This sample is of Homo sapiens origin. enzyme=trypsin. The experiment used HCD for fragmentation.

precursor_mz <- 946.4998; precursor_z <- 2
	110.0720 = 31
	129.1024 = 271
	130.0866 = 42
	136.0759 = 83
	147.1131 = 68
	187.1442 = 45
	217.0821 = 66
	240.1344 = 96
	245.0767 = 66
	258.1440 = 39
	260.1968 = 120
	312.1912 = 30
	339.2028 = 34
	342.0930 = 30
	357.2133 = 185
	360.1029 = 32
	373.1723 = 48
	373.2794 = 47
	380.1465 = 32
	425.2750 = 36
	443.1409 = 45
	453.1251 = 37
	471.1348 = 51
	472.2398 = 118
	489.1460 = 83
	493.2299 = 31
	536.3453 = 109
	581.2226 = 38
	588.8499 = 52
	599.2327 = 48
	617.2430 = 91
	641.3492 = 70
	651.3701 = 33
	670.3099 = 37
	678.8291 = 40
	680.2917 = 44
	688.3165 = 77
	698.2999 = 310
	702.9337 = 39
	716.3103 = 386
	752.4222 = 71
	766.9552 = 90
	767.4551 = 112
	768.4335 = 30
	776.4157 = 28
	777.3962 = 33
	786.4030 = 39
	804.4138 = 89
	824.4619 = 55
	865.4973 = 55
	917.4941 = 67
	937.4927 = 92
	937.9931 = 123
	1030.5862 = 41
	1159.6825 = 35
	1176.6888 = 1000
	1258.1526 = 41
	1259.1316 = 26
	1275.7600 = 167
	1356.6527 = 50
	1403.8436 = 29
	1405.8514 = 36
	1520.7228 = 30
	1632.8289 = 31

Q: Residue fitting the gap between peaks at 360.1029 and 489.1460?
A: A gap of 129.0431 fits glutamate (E), residue mass 129.0426.

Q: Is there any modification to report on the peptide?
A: Yes, the peptide bears deamidation on N3.

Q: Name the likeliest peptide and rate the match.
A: EDN(deam)EKVPTLLTDYILK
How sure: 99%

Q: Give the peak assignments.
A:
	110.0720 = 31 ?
	129.1024 = 271 y(1)-H2O
	130.0866 = 42 y(1)-NH3
	136.0759 = 83 immonium Y
	147.1131 = 68 y(1)
	187.1442 = 45 ?
	217.0821 = 66 a(2)
	240.1344 = 96 int EK-H2O
	245.0767 = 66 b(2)
	258.1440 = 39 int EK
	260.1968 = 120 y(2)
	312.1912 = 30 int PTL
	339.2028 = 34 int EKV-H2O
	342.0930 = 30 b(3)-H2O
	357.2133 = 185 int EKV
	360.1029 = 32 b(3)
	373.1723 = 48 int N(deam)EK
	373.2794 = 47 y(3)
	380.1465 = 32 int TDY
	425.2750 = 36 int PTLL
	443.1409 = 45 ?
	453.1251 = 37 ?
	471.1348 = 51 b(4)-H2O
	472.2398 = 118 int N(deam)EKV
	489.1460 = 83 b(4)
	493.2299 = 31 int LTDY
	536.3453 = 109 y(4)
	581.2226 = 38 ?
	588.8499 = 52 y(10)++
	599.2327 = 48 b(5)-H2O
	617.2430 = 91 b(5)
	641.3492 = 70 int PTLLTD
	651.3701 = 33 y(5)
	670.3099 = 37 b(12)-NH3++
	678.8291 = 40 b(12)++
	680.2917 = 44 ?
	688.3165 = 77 a(6)
	698.2999 = 310 b(6)-H2O
	702.9337 = 39 ?
	716.3103 = 386 b(6)
	752.4222 = 71 y(6)
	766.9552 = 90 y(13)++
	767.4551 = 112 y(13)++ 13C
	768.4335 = 30 ?
	776.4157 = 28 ?
	777.3962 = 33 ?
	786.4030 = 39 ?
	804.4138 = 89 ?
	824.4619 = 55 y(14)++
	865.4973 = 55 y(7)
	917.4941 = 67 ?
	937.4927 = 92 precursor-H2O++
	937.9931 = 123 precursor-NH3++
	1030.5862 = 41 ?
	1159.6825 = 35 ?
	1176.6888 = 1000 y(10)
	1258.1526 = 41 ?
	1259.1316 = 26 ?
	1275.7600 = 167 y(11)
	1356.6527 = 50 b(12)
	1403.8436 = 29 y(12)
	1405.8514 = 36 ?
	1520.7228 = 30 ?
	1632.8289 = 31 ?

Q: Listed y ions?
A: y1, y2, y3, y4, y5, y6, y7, y10, y11, y12, y13 and y14.

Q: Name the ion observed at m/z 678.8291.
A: You are looking at b(12)++ at m/z 678.8291, which corresponds to the first 12 residues (EDNEKVPTLLTD), charge 2+.

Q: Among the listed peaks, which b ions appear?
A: b2, b3, b4, b5, b6 and b12.